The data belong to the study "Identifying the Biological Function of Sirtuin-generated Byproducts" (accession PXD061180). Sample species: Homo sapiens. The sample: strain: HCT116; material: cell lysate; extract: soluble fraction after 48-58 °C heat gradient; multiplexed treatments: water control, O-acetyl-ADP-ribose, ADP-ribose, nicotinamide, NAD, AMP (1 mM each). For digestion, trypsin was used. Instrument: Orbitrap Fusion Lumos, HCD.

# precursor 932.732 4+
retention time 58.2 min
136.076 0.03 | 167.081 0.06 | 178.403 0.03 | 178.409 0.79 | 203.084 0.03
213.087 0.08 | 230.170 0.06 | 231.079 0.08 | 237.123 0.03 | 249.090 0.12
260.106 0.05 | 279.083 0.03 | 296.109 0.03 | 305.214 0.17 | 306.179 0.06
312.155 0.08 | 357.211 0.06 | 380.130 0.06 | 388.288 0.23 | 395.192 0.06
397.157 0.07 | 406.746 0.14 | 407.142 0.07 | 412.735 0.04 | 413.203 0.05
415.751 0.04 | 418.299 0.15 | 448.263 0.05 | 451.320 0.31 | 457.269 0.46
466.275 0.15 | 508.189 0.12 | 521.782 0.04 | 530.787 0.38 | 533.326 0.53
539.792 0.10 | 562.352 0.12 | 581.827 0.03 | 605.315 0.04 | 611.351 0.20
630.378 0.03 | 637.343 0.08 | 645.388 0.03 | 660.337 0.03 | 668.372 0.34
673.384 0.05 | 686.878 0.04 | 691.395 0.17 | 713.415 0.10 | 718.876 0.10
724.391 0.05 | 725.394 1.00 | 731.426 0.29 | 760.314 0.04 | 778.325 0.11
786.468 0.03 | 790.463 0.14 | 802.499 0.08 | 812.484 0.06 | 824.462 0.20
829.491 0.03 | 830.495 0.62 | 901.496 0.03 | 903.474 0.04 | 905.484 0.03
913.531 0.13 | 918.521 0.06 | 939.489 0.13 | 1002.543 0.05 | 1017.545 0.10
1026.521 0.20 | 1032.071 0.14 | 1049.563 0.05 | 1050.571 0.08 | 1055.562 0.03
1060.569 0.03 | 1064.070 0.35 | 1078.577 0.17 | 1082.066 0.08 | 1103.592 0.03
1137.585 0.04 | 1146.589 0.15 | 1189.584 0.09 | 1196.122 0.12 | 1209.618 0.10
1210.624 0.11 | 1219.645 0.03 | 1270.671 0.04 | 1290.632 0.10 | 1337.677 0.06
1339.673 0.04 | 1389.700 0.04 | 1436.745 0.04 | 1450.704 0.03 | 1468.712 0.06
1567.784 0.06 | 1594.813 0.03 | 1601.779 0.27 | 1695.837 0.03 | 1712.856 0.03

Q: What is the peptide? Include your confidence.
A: [TMTpro]-IDPTVTM[Oxidation]MQVEEK[TMTpro]PDVTYSDVGGC[Carbamidomethyl]K[TMTpro]
Confidence: 99%

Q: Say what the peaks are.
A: {"451.320": "y1", "611.351": "y2", "306.179": "y2(2+)", "668.372": "y3", "725.394": "y4", "824.462": "y5", "412.735": "y5(2+)", "939.489": "y6", "1026.521": "y7", "1189.584": "y8", "1290.632": "y9", "1389.700": "y10", "1601.779": "y12", "1017.545": "y13(2+)", "1082.066": "y14(2+)", "1146.589": "y15(2+)", "1196.122": "y16(2+)", "418.299": "b1", "533.326": "b2", "630.378": "b3", "731.426": "b4", "830.495": "b5", "1078.577": "b7", "1209.618": "b8", "1337.677": "b9", "1436.745": "b10", "1064.070": "b13(2+)", "1219.645": "b16(2+)", "1137.585": "y15-18(2+)", "713.415": "b4-18", "812.484": "b5-18", "913.531": "b6-18", "1060.569": "b7-18", "1055.562": "b13-17(2+)", "1103.592": "b14-18(2+)", "802.499": "a5", "213.087": "internal-DP", "231.079": "internal-TM[Oxidation]-18", "249.090": "internal-TM[Oxidation]", "260.106": "internal-MQ", "279.083": "internal-M[Oxidation]M", "312.155": "internal-PDV", "380.130": "internal-TM[Oxidation]M", "407.142": "internal-M[Oxidation]MQ", "413.203": "internal-DPTV", "508.189": "internal-TM[Oxidation]MQ", "562.352": "internal-EK[TMTpro]", "645.388": "internal-K[TMTpro]PD", "673.384": "internal-EEK[TMTpro]-18", "691.395": "internal-EEK[TMTpro]", "790.463": "internal-VEEK[TMTpro]", "136.076": "immonium Y", "305.214": "whole tag", "1210.624": "b8 M+1"}

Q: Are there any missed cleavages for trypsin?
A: No missed cleavages.

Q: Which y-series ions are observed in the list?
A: y1, y2, y3, y4, y5, y6, y7, y8, y9, y10, y12, y13, y14, y15 and y16.